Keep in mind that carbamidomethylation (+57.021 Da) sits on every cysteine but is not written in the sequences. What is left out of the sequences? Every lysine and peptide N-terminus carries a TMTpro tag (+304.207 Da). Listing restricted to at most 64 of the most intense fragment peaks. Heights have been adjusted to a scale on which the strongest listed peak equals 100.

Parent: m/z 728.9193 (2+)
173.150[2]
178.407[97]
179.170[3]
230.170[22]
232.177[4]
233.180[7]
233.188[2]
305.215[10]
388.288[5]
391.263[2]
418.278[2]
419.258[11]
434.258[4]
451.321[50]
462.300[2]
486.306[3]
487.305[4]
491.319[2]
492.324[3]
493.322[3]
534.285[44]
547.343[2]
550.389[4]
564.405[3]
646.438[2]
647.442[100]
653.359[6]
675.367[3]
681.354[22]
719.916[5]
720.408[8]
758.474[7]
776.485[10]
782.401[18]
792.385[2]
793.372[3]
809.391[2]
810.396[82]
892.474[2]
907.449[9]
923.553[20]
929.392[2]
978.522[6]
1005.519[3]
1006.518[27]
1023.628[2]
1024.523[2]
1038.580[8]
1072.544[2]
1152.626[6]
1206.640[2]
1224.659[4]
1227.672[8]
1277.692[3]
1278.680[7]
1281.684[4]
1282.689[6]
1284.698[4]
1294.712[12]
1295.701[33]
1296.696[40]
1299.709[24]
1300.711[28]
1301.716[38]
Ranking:
1. NDFEPVK (confidence 0.99)
Modifications: only the fixed ones; Precursor error: +1.5 ppm; Matched intensity: 53%; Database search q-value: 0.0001; Species: Homo sapiens; Order taken from the database: none
Peaks accounted for: y3 647.442; b4 810.396; y1 451.321; b2 534.285; b6 1006.518; b3 681.354; y5 923.553; a4 782.401; b1 419.258; y4 776.485; tag ion 305.215; b5 907.449; y6 1038.580; precursor-NH3 2+ 720.408; y4-H2O 758.474; a6 978.522; a3 653.359; precursor-H2O 2+ 719.916; y2 550.389; b4-NH3 793.372; b4-H2O 792.385; a1 391.263

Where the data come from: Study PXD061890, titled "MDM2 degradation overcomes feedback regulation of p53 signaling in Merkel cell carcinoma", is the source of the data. Sample origin: Homo sapiens. Proteins were digested with trypsin. Spectra were recorded on Orbitrap Fusion Lumos using HCD fragmentation.